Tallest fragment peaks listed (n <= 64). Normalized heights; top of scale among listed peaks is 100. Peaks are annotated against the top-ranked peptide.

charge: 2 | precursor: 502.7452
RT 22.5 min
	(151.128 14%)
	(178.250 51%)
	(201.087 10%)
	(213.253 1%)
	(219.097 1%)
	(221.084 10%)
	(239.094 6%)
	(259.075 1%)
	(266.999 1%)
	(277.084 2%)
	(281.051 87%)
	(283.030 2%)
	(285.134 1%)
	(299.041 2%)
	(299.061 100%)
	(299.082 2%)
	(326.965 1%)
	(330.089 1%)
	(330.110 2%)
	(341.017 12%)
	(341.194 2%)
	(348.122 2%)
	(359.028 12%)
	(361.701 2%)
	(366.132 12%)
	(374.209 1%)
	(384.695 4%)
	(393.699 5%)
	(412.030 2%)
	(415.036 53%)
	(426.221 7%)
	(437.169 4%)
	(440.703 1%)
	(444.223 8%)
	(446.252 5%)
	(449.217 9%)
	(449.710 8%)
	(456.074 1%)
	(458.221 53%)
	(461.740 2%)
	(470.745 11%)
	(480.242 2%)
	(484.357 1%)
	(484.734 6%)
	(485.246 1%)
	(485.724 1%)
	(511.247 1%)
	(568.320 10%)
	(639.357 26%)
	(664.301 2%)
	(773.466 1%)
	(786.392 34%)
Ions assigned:
mz,ion
219.097,y2
366.132,y3
437.169,y4
664.301,y6
341.194,b3
568.320,b5
639.357,b6
786.392,b7
393.699,b7²⁺
458.221,b8²⁺
201.087,y2-H2O
348.122,y3-H2O
384.695,b7-H2O²⁺
449.217,b8-H2O²⁺
449.710,b8-NH3²⁺
470.745,p-CH4SO²⁺
Sequence: SPRNLAM[Oxidation]EA
Match probability: 99%
Alternative assignments: none in contention
PTMs: oxidation on M7; Molecular formula: C40H69N13O15S; Calculated monoisotopic mass: 1003.4757 Da; Mass error: +0.2 ppm; Cleavages seen: 5 of 8; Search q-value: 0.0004; Organism: Homo sapiens; Observed mass: 1003.476 Da; Order taken from the database: S1-R3, N4-L5

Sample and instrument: The sample under study is from Homo sapiens. Experimental condition: strain: JY cell line. Which protease was used? None; the peptides were measured undigested. Method used for fragmentation: CID.